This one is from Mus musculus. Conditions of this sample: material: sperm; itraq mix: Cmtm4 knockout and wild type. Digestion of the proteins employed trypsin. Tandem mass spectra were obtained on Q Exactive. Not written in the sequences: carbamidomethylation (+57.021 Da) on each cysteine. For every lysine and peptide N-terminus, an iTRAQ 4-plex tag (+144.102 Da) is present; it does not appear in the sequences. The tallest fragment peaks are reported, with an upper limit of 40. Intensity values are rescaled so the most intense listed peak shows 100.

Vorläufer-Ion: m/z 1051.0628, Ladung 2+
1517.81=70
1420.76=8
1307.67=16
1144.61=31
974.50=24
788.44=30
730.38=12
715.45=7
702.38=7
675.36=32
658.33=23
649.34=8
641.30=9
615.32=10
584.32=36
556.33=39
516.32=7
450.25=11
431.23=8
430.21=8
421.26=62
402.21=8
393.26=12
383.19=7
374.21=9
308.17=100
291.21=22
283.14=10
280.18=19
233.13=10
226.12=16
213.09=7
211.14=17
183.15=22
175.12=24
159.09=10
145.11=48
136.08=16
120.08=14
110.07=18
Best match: YLYPLYGLGELPQGFAR
Certainty: very strong
Modifications: only the fixed ones
Formula: C99[13C]3H149N22[15N]O25
Mass error: -2.6 ppm
Share of listed intensity explained: 83%
Bond coverage: 11 of 16
Observed mass: 2100.111 Da
Specificity: one end was not made by the enzyme
Order not fixed by the main ion series: G7-L8, G9-E10, P12-Q13, G14-A16
Annotation: 175.12 [y1] | 450.25 [y4] | 675.36 [y6] | 788.44 [y7] | 974.50 [y9] | 1144.61 [y11] | 1307.67 [y12] | 1420.76 [y13] | 1517.81 [y14] | 308.17 [b1] | 421.26 [b2] | 584.32 [b3] | 658.33 [y6-17] | 280.18 [a1] | 393.26 [a2] | 556.33 [a3] | 183.15 [int. PL-28] | 211.14 [int. PL] | 226.12 [int. PQ] | 283.14 [int. PQG] | 374.21 [int. LYP] | 430.21 [int. PQGF] | 431.23 [int. PLYG] | 120.08 [imm F] | 136.08 [imm Y] | 145.11 [whole tag]